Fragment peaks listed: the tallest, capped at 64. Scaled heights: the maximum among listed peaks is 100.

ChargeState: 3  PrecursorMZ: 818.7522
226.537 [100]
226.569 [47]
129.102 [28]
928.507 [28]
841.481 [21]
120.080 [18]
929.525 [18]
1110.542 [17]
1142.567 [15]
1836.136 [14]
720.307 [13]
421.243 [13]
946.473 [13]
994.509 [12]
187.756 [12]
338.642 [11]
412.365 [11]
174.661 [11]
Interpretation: LGTLHAWQSFGDNVSPDIQAVAK
Probability correct: 0.60
Measured neutral mass: 2453.235 Da
Ions assigned:
- 129.102: y1-H2O
- 928.507: y9
- 841.481: y8
- 120.080: imm F
- 1110.542: b21-NH3 2+
- 1142.567: y21 2+
- 421.243: y8 2+
- 994.509: b9

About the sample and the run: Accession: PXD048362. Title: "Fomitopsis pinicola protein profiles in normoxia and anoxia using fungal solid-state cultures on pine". The sample was taken from Fomitopsis pinicola. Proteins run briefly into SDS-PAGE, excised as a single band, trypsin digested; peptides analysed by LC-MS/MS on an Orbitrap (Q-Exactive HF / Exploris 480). Protein digestion was performed with trypsin. Mass spectrometer used: Orbitrap Exploris 480.